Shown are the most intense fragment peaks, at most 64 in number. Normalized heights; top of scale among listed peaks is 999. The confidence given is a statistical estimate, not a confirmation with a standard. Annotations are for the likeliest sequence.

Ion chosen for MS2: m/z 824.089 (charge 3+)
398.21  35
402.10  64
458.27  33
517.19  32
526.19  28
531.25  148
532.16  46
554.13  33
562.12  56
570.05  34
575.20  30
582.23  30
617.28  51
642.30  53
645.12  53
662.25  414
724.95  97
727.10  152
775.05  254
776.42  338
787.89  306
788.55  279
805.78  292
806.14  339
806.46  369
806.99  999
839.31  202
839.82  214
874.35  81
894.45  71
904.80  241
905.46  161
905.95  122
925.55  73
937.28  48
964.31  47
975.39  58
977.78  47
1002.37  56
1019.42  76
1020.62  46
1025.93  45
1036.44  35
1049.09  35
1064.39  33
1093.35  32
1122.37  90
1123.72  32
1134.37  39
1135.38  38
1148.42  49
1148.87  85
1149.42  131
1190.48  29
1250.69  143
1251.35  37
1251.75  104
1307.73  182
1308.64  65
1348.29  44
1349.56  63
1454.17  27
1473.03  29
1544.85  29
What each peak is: 402.10 = y3+, 531.25 = y4+, 662.25 = y5+, 874.35 = y7+, 975.39 = y8+, 1251.35 = y10+, 1019.42 = b9+, 904.80 = b16++, 1148.87 = b20++, 645.12 = y5-NH3+, 526.19 = b5-H2O+, 1002.37 = b9-NH3+, 839.31 = b15-H2O++, 1025.93 = b18-H2O++, 1122.37 = y9+ or y19++, 532.16 = y4+ M+1, 1020.62 = b9+ M+1
Best candidate: LIESTFQTVEAEFTVLMENIR (99%)
Mods: none | Elemental formula: C110H176N26O36S | Share of listed intensity explained: 24% | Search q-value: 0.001 | Organism: Saccharomyces cerevisiae | Observed mass: 2469.245 Da | Stretches of unproven order: L1-V9, E10-A11, E12-F13, V15-L16, N19-I20

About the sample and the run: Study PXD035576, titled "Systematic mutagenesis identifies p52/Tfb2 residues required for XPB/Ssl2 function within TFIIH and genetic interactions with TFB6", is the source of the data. The sample originates from Saccharomyces cerevisiae. Recorded for this sample: material: Rad3-protein A immunoprecipitate (TFIIH) from whole-cell extract; medium: CSM minus leucine; extract: IgG pull-down, TEV elution, trypsin digest. The digest was prepared with trypsin. Measured on Orbitrap Eclipse. Fragment m/z values are accurate only to about 0.5.